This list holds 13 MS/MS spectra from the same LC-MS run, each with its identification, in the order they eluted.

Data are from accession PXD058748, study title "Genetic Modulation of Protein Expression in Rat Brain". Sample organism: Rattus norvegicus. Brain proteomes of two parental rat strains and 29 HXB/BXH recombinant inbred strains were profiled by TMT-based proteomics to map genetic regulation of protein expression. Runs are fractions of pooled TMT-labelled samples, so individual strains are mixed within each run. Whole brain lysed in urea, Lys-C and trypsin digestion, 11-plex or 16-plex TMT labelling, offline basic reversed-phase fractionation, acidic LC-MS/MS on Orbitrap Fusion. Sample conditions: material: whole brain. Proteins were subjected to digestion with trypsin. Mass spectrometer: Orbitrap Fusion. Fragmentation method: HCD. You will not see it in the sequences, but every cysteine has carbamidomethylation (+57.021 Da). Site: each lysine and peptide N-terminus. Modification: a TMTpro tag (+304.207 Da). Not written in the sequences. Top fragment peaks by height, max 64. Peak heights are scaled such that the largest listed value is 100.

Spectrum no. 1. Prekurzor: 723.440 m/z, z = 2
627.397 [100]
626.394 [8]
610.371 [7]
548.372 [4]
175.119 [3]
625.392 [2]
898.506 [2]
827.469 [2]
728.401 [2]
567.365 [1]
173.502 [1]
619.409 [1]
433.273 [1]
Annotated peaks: b1 = 433.273, y2 = 548.372, y3 = 619.409, b4 = 728.401, b5 = 827.469, b6 = 898.506
Peptide: QASHVAPK
Confidence in the match: 0.90
Bonds covered: 4 of 7
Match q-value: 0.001

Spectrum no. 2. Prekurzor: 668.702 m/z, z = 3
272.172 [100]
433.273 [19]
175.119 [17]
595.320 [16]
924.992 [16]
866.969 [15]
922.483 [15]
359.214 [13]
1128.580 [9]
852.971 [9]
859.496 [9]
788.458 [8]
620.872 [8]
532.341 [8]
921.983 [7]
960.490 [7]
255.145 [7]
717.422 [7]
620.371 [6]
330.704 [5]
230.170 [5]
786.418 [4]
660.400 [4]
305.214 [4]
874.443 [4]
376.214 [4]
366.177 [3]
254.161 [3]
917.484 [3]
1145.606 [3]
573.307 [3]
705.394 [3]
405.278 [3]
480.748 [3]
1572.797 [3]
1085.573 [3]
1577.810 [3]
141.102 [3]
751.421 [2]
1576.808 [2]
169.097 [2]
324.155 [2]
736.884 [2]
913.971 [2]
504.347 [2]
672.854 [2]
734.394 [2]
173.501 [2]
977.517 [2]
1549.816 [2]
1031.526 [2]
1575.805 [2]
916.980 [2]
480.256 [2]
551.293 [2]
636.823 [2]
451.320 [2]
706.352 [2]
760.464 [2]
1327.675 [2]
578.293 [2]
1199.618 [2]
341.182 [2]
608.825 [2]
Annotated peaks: int AP-CO = 141.102, int AP = 169.097, y1 = 175.119, y2-H2O = 254.161, y2-NH3 = 255.145, y2 = 272.172, whole tag = 305.214, int PPE = 324.155, y6++ = 376.214, a1 = 405.278, b1 = 433.273, y4-H2O = 480.256, y8-NH3++ = 480.748, a2 = 504.347, b2 = 532.341, int PAPER = 551.293, y10++ = 573.307, y5-NH3 = 578.293, y5 = 595.320, y11++ = 608.825, b3 = 660.400, y13++ = 672.854, b11++ = 705.394, int PERPPE = 706.352, b4 = 717.422, y6-NH3 = 734.394, y14++ = 736.884, y6 = 751.421, a5 = 760.464, y15++ = 786.418, b5 = 788.458, b6 = 859.496, b14++ = 866.969, y8-NH3 = 960.490, y8 = 977.517, y9-NH3 = 1031.526, y10-NH3 = 1128.580, y10 = 1145.606, y11-NH3 = 1199.618, y13-NH3 = 1327.675
Peptide: QVQGAAPAPERPPEPR
Confidence in the match: 0.99
Bonds covered: 11 of 15
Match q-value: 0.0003

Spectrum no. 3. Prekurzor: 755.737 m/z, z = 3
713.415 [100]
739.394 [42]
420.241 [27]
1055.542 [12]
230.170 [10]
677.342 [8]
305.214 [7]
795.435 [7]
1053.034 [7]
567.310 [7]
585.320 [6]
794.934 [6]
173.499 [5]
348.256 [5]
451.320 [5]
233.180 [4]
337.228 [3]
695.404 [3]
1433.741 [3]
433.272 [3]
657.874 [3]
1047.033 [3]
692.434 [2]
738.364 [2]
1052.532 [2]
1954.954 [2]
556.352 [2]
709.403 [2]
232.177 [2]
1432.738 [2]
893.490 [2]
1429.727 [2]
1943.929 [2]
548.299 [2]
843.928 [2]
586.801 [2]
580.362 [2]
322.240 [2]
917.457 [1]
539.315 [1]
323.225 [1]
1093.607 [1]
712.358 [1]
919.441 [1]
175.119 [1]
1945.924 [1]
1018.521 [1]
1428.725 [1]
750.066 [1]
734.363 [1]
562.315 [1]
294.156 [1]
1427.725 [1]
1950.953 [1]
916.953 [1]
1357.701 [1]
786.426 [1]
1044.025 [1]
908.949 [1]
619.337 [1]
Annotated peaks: whole tag = 305.214, b1 = 433.272, y1 = 451.320, b2 = 562.315, y2 = 580.362, b8++ = 586.801, b3 = 677.342, y3 = 709.403, b4 = 734.363, precursor-NH3+++ = 750.066, y12-NH3++ = 786.426, y12++ = 794.934, y12++ M+1 = 795.435, y13-NH3++ = 843.928, b6 = 919.441, y7 = 1093.607
Peptide: QEDGQGPRPSSIEEK
Confidence in the match: 0.90
Bonds covered: 9 of 14
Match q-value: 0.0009

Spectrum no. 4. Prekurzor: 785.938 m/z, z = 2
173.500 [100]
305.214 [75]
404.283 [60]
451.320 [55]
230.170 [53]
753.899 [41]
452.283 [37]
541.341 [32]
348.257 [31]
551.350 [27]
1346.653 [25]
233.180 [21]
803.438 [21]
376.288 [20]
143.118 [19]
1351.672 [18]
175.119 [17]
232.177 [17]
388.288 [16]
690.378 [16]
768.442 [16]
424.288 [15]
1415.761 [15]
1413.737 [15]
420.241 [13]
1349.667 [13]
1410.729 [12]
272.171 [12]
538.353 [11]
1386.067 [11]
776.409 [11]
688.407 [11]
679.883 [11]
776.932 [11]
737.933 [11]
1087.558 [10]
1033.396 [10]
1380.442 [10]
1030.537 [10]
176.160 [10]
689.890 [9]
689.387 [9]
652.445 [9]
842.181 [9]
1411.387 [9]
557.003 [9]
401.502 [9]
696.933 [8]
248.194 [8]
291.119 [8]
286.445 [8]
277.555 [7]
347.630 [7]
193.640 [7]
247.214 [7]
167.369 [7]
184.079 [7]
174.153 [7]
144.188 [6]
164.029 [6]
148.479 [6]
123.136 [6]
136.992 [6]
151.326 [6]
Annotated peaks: whole tag = 305.214, a1 = 376.288, b1 = 404.283, y1 = 451.320, y2 = 538.353, b2 = 541.341, b3 = 688.407, y4 = 768.442, precursor-H2O++ = 776.932, b4 = 803.438, y6 = 1030.537
Peptide: VHFDTESK
Confidence in the match: 0.98
Bonds covered: 6 of 7
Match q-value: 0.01

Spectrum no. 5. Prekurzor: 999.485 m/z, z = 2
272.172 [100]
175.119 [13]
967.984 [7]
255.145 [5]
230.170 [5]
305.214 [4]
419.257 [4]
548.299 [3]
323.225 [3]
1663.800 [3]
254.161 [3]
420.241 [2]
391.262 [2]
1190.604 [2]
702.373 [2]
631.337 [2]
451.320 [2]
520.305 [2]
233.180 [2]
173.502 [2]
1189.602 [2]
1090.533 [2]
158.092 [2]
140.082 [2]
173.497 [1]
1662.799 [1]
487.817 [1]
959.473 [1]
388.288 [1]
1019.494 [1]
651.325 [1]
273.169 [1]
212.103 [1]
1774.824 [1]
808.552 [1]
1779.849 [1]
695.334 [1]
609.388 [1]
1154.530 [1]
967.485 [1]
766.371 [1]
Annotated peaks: y1-NH3 = 158.092, y1 = 175.119, y2-H2O = 254.161, y2-NH3 = 255.145, y2 = 272.172, whole tag = 305.214, a1 = 391.262, b1 = 419.257, a2 = 520.305, b2 = 548.299, b3-CH4SO = 631.337, b3 = 695.334, b4-CH4SO = 702.373, b4 = 766.371, precursor-CH4SO++ = 967.485, b7-CH4SO = 1019.494, b8-CH4SO = 1090.533, b8 = 1154.530, b9-CH4SO = 1189.602, b9-CH4SO M+1 = 1190.604, b14-CH4SO = 1662.799
Peptide: NEM[+15.9949]ATSEAVMGLGDPR
Confidence in the match: 0.90
Bonds covered: 7 of 15
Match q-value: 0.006

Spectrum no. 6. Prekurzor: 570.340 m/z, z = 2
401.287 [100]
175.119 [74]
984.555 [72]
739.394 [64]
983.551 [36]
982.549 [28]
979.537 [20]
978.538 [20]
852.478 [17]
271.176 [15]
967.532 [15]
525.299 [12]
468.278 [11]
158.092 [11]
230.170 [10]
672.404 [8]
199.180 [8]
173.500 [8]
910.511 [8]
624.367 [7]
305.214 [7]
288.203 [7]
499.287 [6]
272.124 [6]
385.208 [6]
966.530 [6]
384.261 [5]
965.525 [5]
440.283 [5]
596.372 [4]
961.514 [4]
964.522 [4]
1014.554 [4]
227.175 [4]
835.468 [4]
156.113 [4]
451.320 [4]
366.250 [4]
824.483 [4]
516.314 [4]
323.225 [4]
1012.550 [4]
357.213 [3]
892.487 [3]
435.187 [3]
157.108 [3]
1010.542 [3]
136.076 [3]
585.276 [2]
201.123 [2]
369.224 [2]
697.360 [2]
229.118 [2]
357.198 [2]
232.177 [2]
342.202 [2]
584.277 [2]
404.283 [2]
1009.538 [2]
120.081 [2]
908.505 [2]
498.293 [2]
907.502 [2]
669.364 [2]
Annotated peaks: immonium Y = 136.076, y1-H2O = 157.108, y1-NH3 = 158.092, y1 = 175.119, int LI-CO = 199.180, int DL-CO = 201.123, int LI = 227.175, int DL = 229.118, y2-NH3 = 271.176, int GVD = 272.124, y2 = 288.203, whole tag = 305.214, int DLI = 342.202, y3-NH3 = 384.261, int GVDL = 385.208, y3 = 401.287, a1 = 440.283, b1 = 468.278, y4-NH3 = 499.287, y4 = 516.314, b2 = 525.299, a3 = 596.372, b3 = 624.367, y6 = 672.404, b4 = 739.394, a5 = 824.483, b5 = 852.478
Peptide: YGVDLIR
Confidence in the match: 0.99
Bonds covered: 6 of 6
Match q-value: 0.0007

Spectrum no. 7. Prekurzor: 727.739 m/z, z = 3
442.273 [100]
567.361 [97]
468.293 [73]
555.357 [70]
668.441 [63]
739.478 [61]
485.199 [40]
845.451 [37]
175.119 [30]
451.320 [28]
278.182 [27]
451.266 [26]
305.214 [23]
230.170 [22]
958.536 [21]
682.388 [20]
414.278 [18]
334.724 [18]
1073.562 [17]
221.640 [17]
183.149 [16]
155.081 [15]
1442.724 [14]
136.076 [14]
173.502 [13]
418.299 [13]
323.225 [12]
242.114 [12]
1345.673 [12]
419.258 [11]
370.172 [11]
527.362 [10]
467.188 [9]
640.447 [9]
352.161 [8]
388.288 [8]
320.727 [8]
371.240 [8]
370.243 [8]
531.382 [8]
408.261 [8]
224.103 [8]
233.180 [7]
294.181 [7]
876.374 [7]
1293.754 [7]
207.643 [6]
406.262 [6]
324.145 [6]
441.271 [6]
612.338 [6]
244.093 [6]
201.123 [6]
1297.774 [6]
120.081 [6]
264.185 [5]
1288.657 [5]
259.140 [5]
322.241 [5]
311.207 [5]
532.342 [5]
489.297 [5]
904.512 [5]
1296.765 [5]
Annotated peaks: immonium Y = 136.076, int PG = 155.081, y1 = 175.119, b1++ = 221.640, int PGS-H2O = 224.103, int PGS = 242.114, int QD = 244.093, b2++ = 278.182, int VPP = 294.181, whole tag = 305.214, b3++ = 334.724, int PGSQ = 370.172, b4++ = 370.243, y3 = 371.240, a1 = 414.278, b1 = 442.273, y4-NH3 = 451.266, y4 = 468.293, int PGSQD = 485.199, a2 = 527.362, b2 = 555.357, y5 = 567.361, b9++ = 612.338, a3 = 640.447, b3 = 668.441, y6 = 682.388, b4 = 739.478, y7 = 845.451, y8 = 958.536, y9 = 1073.562, y11 = 1288.657, y12 = 1345.673, y13 = 1442.724
Peptide: HLLAPGSQDIYDVPPVR
Confidence in the match: 0.99
Bonds covered: 14 of 16
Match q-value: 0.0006

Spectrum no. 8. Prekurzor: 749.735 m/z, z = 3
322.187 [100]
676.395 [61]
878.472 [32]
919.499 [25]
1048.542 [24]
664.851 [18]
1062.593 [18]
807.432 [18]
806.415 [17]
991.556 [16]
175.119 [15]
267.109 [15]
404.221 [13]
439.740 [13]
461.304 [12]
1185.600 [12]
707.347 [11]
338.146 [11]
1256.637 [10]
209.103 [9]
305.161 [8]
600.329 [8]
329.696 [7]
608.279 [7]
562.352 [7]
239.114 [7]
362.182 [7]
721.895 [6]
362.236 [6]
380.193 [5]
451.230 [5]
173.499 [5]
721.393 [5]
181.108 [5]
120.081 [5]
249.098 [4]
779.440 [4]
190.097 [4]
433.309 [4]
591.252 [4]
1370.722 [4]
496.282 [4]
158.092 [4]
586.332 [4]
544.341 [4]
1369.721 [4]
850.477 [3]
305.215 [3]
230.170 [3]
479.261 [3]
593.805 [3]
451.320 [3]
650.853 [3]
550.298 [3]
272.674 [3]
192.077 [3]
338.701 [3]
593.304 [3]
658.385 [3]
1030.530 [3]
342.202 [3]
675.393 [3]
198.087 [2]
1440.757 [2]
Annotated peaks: immonium F = 120.081, y1-NH3 = 158.092, y1 = 175.119, int AH-CO = 181.108, int AH = 209.103, int HE-CO = 239.114, int HE-H2O = 249.098, int HE = 267.109, y2-NH3 = 305.161, whole tag = 305.215, y2 = 322.187, int AHE = 338.146, int EIV = 342.202, int HEI-H2O = 362.182, b1 = 362.236, int HEI = 380.193, a2 = 433.309, int LAHE = 451.230, b2 = 461.304, int HEIV = 479.261, b3-H2O = 544.341, b3 = 562.352, y5-NH3 = 591.252, y10++ = 593.304, y10++ M+1 = 593.805, b9++ = 600.329, y5 = 608.279, b4-H2O = 658.385, b10++ = 664.851, b4 = 676.395, y6 = 707.347, b11++ = 721.393, b11++ M+1 = 721.895, a5 = 779.440, y7 = 806.415, b5 = 807.432, a6 = 850.477, b6 = 878.472, y8 = 919.499, b7 = 991.556, y9-H2O = 1030.530, y9 = 1048.542, b8 = 1062.593, y10 = 1185.600, y11 = 1256.637, y12 = 1369.721, y12 M+1 = 1370.722, y13 = 1440.757
Peptide: GVTNMALAHEIVVNGDFR
Confidence in the match: 0.99
Bonds covered: 15 of 17
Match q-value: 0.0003

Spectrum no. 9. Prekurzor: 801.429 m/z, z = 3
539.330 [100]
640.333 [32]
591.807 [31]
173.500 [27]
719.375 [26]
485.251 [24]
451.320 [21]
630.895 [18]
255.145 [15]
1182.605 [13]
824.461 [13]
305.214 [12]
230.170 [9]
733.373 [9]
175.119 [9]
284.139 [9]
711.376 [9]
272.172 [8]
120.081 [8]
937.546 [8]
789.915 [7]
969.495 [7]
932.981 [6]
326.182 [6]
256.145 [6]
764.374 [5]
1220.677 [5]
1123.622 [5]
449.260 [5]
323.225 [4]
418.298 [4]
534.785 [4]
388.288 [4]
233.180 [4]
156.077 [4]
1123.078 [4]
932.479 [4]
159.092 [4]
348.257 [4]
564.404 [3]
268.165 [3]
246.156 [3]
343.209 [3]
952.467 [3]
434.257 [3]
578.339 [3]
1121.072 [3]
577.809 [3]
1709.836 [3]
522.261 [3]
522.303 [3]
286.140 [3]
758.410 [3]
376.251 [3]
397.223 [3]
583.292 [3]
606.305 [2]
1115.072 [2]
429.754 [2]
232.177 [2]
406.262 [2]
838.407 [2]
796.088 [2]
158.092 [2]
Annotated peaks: y1-NH3 = 158.092, immonium W = 159.092, y1 = 175.119, y2-NH3 = 255.145, int PW-CO = 256.145, int PVA = 268.165, y2 = 272.172, int PW = 284.139, int LGD = 286.140, whole tag = 305.214, y3-NH3 = 326.182, y3 = 343.209, int PWL = 397.223, b1 = 406.262, b5++ = 485.251, y5-NH3 = 522.303, b6++ = 534.785, y5 = 539.330, b7-NH3++ = 583.292, b7++ = 591.807, b8++ = 640.333, y7 = 711.376, b9++ = 733.373, b10++ = 789.915, y8 = 824.461, b13++ = 932.479, b13++ M+1 = 932.981, y9 = 937.546, b5-NH3 = 952.467, b5 = 969.495, y10 = 1123.622, b7 = 1182.605, y11 = 1220.677
Peptide: TRYEDVNPWLLGDPVAPR
Confidence in the match: 0.99
Bonds covered: 12 of 17
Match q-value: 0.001

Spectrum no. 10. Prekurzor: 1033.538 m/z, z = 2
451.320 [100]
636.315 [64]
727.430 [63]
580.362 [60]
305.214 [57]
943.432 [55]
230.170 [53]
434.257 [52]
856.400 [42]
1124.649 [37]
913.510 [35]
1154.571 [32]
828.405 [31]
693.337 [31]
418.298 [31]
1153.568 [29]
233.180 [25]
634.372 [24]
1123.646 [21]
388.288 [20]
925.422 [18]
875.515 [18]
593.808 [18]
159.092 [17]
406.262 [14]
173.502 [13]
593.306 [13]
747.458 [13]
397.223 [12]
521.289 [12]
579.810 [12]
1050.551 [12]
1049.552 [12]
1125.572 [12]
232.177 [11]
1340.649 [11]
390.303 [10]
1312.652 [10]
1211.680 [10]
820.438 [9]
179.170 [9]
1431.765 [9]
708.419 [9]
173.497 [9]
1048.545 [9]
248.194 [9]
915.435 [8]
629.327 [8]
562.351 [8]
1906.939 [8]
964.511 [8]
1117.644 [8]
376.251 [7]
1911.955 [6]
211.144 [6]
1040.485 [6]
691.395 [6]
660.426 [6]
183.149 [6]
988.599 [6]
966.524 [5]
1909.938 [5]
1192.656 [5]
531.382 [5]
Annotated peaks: immonium W = 159.092, int PL-CO = 183.149, int PL = 211.144, whole tag = 305.214, int PLW = 397.223, a1 = 406.262, b1 = 434.257, y1 = 451.320, b2 = 521.289, y2-H2O = 562.351, y2 = 580.362, b3 = 636.315, b4 = 693.337, y3 = 727.430, a5 = 828.405, b5 = 856.400, y4 = 913.510, a6 = 915.435, b6-H2O = 925.422, b6 = 943.432, b7 = 1040.485, y6 = 1123.646, a8 = 1125.572, b8 = 1153.568, b8 M+1 = 1154.571
Peptide: ESDGYSPLWFEK
Confidence in the match: 0.99
Bonds covered: 11 of 11
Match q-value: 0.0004

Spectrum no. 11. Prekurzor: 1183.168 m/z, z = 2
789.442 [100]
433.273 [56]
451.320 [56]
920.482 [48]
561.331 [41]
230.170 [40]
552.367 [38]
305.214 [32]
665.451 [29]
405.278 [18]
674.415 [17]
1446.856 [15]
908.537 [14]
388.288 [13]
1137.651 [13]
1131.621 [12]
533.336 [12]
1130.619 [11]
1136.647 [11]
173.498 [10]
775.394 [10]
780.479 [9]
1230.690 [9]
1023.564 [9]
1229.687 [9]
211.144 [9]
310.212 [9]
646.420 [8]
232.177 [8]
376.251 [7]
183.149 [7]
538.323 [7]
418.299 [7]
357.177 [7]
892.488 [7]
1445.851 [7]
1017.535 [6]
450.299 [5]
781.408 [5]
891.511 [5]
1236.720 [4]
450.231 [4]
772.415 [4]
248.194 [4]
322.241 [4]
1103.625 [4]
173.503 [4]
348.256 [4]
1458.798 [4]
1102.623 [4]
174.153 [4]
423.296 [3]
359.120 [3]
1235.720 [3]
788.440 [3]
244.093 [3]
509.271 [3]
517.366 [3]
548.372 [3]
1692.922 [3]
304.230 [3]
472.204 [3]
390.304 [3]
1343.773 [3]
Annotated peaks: int PL-CO = 183.149, int PL = 211.144, int DQ = 244.093, whole tag = 305.214, int PLV = 310.212, int QLD = 357.177, int DQD = 359.120, a1 = 405.278, int PLVL = 423.296, b1 = 433.273, y1 = 451.320, int LDQD = 472.204, a2 = 533.336, int PLVLD = 538.323, y2 = 552.367, b2 = 561.331, a3 = 646.420, y3 = 665.451, b3 = 674.415, b4-NH3 = 772.415, y4 = 780.479, b4 = 789.442, y5-NH3 = 891.511, a5 = 892.488, y5 = 908.537, b5 = 920.482, b6 = 1017.535, y6 = 1023.564, a7 = 1102.623, a7 M+1 = 1103.625, b7 = 1130.619, b7 M+1 = 1131.621, y7 = 1136.647, y7 M+1 = 1137.651, b8 = 1229.687, b8 M+1 = 1230.690, y8 = 1235.720, y8 M+1 = 1236.720, y10 = 1445.851
Peptide: QQLDMPLVLDQDLTK
Confidence in the match: 0.99
Bonds covered: 14 of 14
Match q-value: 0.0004

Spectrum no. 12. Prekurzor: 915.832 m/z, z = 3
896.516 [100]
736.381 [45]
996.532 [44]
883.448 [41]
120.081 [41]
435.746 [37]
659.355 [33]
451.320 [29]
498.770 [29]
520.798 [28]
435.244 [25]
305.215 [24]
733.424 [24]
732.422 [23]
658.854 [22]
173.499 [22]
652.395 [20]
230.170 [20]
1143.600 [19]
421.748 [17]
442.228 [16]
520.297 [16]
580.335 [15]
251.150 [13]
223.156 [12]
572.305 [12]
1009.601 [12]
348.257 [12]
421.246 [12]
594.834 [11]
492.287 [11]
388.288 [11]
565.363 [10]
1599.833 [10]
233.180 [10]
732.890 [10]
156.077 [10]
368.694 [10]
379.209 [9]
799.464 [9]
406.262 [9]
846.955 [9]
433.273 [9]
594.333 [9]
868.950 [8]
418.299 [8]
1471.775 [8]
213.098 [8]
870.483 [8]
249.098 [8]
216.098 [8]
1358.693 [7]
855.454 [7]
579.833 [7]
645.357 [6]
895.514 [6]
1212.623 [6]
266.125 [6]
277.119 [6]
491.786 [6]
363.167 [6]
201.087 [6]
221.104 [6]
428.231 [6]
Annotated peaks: immonium F = 120.081, int SQ = 216.098, int HL-CO = 223.156, int HL = 251.150, int QH = 266.125, whole tag = 305.215, int FSQ = 363.167, int LQH = 379.209, b1 = 406.262, y1 = 451.320, y2 = 565.363, y3 = 652.395, b4 = 736.381, y4 = 799.464, a5 = 855.454, b12++ = 868.950, b5 = 883.448, y5 = 896.516, b6 = 996.532, y6 = 1009.601, b7 = 1143.600, b8-H2O = 1212.623, b9 = 1358.693, b10 = 1471.775, b11 = 1599.833
Peptide: TSQDFLFSQLQHLPFSNK
Confidence in the match: 0.99
Bonds covered: 14 of 17
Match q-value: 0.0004

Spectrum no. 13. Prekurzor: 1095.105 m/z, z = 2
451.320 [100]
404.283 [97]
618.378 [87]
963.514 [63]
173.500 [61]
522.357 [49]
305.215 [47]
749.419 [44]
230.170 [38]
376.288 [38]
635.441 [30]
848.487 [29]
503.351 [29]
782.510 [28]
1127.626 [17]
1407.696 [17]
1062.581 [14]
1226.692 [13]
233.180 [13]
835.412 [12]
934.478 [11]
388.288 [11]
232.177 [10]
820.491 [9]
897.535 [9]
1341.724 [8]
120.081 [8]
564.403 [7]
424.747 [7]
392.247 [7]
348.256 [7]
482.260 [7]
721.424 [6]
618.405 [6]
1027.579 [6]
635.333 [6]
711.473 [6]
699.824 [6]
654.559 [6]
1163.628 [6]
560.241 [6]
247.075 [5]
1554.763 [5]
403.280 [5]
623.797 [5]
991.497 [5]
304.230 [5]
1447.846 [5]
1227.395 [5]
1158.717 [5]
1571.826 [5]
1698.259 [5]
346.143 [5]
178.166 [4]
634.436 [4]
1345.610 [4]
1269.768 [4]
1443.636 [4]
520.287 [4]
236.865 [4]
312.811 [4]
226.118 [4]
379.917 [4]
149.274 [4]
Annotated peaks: immonium F = 120.081, int DM = 247.075, whole tag = 305.215, int VDM = 346.143, a1 = 376.288, b1 = 404.283, y1 = 451.320, b2 = 503.351, y2 = 522.357, b3 = 618.378, y3 = 635.441, a4 = 721.424, b4 = 749.419, y4 = 782.510, a5 = 820.491, y12-NH3++ = 835.412, b5 = 848.487, y5 = 897.535, b6 = 963.514, b7 = 1062.581, y7 = 1127.626, b8 = 1163.628, y8 = 1226.692, y9 = 1341.724, b10 = 1407.696, b11 = 1554.763, y11 = 1571.826
Peptide: VVDMVDVTEDFLAK
Confidence in the match: 0.99
Bonds covered: 13 of 13
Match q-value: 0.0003